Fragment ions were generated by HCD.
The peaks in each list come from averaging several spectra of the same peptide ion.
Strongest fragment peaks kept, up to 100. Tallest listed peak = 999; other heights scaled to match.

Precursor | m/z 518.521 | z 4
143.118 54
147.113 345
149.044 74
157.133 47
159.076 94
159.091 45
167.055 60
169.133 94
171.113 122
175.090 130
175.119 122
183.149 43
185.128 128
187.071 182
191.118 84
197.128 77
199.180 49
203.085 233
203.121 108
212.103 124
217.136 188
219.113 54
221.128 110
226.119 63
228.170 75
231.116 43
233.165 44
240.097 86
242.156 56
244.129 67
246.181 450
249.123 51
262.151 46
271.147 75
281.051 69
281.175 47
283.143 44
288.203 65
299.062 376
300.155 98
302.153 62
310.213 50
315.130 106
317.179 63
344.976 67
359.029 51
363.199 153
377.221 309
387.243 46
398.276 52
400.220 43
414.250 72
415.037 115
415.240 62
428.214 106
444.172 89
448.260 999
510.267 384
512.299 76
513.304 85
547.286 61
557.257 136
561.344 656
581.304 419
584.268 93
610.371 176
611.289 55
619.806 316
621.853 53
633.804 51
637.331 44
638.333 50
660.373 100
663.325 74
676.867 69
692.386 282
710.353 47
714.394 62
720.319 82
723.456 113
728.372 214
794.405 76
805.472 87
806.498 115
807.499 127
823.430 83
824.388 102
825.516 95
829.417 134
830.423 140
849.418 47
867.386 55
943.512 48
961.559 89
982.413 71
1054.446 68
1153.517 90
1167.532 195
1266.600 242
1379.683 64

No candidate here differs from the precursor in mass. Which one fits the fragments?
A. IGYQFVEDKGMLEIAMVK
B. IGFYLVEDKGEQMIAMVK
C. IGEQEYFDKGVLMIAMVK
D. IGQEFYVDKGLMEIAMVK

Answer: C

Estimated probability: 0.99
Marked peaks:
- 143.118: a_2
- 147.113: y_1
- 171.113: b_2
- 228.170: y_2-H2O
- 246.181: y_2
- 281.175: y_5++
- 300.155: b_3
- 302.153: internal AMV
- 315.130: internal GEQ
- 377.221: y_3
- 398.276: internal KGVL
- 400.220: a_4
- 415.240: internal IAMV
- 428.214: b_4
- 444.172: internal GEQE
- 448.260: y_4
- 557.257: b_5
- 561.344: y_5
- 584.268: b_10++
- 633.804: b_11++
- 692.386: y_6
- 720.319: b_6
- 805.472: y_7
- 867.386: b_7
- 961.559: y_9
- 982.413: b_8
- 1167.532: b_10
- 1266.600: b_11
- 1379.683: b_12